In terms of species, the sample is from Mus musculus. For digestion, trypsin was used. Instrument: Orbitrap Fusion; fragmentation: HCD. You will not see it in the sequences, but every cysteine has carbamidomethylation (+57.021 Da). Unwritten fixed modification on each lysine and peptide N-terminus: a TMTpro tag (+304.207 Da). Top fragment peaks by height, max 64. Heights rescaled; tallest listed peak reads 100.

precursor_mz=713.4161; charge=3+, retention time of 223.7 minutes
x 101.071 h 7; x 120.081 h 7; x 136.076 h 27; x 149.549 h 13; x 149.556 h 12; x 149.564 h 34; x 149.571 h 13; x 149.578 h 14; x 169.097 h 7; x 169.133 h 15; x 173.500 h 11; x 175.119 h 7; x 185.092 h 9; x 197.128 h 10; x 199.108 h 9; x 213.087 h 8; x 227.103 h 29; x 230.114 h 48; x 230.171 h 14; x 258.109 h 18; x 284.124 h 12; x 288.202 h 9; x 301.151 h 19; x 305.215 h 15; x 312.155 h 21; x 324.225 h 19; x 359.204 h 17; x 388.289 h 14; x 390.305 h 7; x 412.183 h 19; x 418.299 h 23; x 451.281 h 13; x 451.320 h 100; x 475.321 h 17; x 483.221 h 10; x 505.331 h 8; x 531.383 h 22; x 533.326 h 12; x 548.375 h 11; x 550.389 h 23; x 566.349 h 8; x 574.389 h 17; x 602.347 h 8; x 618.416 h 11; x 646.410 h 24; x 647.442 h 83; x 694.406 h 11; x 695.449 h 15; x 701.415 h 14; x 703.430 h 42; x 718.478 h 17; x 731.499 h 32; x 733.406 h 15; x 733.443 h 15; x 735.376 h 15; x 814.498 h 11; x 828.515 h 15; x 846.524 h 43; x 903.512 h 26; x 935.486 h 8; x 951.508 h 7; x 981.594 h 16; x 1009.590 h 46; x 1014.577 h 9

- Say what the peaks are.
  451.320 = y1+ +K | 550.389 = y2+ +V | 647.442 = y3+ +P | 324.225 = y3++ | 718.478 = y4+ +A | 418.299 = b1+ +L | 531.383 = b2+ +I | 646.410 = b3+ +N[Deamidated] | 733.443 = b4+ +S | 846.524 = b5+ +L | 1009.590 = b6+ +Y | 694.406 = y10-H2O++ | 828.515 = b5-H2O+ | 390.305 = a1+ | 618.416 = a3+ | 981.594 = a6+ | 169.097 = int. AP | 169.133 = int. PV-CO | 197.128 = int. PV | 199.108 = int. PE-CO | 227.103 = int. PE | 284.124 = int. PEG | 412.183 = int. PEGQ | 483.221 = int. PEGQA | 101.071 = Q immonium | 136.076 = Y immonium | 305.215 = tag ion

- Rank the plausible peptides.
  {"LIN[Deamidated]SLYPEGQAPVK": 0.85, "LIN[Deamidated]SLYPEQGAPVK": 0.10}
These differ by one swap of neighbours.